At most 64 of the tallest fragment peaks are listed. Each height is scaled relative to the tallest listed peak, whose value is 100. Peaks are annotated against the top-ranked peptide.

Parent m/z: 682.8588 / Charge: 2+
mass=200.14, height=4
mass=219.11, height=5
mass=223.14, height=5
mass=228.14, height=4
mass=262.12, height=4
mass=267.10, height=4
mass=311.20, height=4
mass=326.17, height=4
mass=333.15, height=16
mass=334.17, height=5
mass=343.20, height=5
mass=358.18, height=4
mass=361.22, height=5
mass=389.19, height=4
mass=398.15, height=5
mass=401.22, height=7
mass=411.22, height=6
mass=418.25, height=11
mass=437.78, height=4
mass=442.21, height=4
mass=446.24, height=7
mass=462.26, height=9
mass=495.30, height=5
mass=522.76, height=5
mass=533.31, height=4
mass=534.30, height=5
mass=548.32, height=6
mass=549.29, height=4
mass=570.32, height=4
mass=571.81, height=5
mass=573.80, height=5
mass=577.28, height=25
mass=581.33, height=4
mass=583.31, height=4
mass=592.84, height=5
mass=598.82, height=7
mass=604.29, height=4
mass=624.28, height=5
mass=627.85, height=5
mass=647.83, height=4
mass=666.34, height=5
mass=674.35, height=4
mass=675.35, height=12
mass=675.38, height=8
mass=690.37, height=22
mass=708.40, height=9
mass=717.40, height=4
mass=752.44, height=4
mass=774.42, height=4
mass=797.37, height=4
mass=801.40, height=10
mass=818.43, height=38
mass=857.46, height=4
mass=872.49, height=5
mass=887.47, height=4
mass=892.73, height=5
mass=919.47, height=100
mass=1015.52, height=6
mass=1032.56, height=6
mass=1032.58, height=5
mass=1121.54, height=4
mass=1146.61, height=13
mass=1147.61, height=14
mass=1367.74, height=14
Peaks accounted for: int(NI-CO) (200.14), b(2) (219.11), int(NI) (228.14), b(3) (333.15), y(3)-H2O (343.20), a(4) (418.25), b(4) (446.24), y(4) (462.26), y(10)++ (573.80), y(5) (577.28), parent-NH3++ (674.35), b(6) (675.35), y(6) (690.37), y(7)-NH3 (801.40), y(7) (818.43), y(8) (919.47), y(9)-NH3 (1015.52), y(9) (1032.56), y(10) (1146.61), y(10) isotope (1147.61)
Candidates:
- AFNITQIDTDVK, confident, 99%
Chemical formula: C60H97N15O21
Theoretical neutral mass: 1363.6983 Da
Error: +3.4 ppm
Intensity explained: 59%
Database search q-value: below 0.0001
Neutral mass: 1363.703 Da
Residues the ladder does not order: A1-F2, T9-K12

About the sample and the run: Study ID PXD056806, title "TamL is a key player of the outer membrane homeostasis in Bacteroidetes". The biological source of the sample is Flavobacterium johnsoniae. Conditions of this sample: medium: CYE medium. Digest: trypsin. The measurements were made on timsTOF Pro.